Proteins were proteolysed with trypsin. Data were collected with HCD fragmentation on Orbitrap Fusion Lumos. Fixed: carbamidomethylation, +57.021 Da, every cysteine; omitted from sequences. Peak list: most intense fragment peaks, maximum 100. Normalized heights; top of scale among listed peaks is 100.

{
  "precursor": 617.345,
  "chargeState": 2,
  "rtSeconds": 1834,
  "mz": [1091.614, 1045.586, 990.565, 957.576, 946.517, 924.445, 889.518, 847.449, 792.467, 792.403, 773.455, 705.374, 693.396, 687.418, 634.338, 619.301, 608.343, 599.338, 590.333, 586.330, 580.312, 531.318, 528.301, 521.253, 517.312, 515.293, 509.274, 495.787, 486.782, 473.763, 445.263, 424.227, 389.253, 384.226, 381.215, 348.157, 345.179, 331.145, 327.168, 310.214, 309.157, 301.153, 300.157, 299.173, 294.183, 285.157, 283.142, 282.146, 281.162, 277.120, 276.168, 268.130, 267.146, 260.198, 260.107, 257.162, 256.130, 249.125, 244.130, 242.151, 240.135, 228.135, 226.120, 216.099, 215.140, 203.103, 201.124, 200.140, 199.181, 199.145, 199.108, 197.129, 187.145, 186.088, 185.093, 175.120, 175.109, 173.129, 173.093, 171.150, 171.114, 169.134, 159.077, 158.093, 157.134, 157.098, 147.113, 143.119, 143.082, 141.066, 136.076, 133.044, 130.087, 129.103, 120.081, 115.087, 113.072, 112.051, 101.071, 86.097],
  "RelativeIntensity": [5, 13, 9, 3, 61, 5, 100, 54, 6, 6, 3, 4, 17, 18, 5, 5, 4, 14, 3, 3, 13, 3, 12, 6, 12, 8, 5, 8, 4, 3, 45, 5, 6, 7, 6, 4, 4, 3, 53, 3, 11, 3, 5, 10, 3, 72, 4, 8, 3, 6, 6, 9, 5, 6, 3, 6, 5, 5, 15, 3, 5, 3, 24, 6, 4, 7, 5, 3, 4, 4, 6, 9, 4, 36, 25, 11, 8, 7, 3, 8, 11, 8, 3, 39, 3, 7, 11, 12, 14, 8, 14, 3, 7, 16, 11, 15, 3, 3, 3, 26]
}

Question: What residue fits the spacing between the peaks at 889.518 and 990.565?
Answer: Difference 101.047, in line with threonine (T) (residue mass 101.048).

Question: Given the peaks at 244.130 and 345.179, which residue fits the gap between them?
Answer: The spacing of 101.049 matches threonine (T), whose residue mass is 101.048.

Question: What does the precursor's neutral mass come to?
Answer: 1232.675 Da, i.e. (m/z − 1.00728) × 2.

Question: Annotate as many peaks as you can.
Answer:
  147.113 y1+
  294.183 y2+
  381.215 y3+
  509.274 y4+
  580.312 y5+
  693.396 y6+
  792.467 y7+
  889.518 y8+
  445.263 y8++
  990.565 y9+
  495.787 y9++
  1091.614 y10+
  143.082 b2+
  244.130 b3+
  345.179 b4+
  129.103 y1-H2O+
  130.087 y1-NH3+
  486.782 y9-H2O++
  226.120 b3-H2O+
  327.168 b4-H2O+
  115.087 a2+
  608.343 p-H2O++
  282.146 int(TTP-H2O)
  300.157 int(TTP)
  310.214 int(PVL)
  86.097 imm L/I
  101.071 imm Q
  120.081 imm F

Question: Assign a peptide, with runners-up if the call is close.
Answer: AATTPVLAQSFK, 0.99
Apparently also in the isolation window: NAVVCAVQLTR/2 at m/z 615.83, with y1+ 175.120, b2+ 186.088, y2+ 276.168, b3+ 285.157, b4+ 384.226, y3+ 389.253, y4+ 517.312, y6+ 687.418, y7+ 847.449, y8+ 946.517, y9+ 1045.586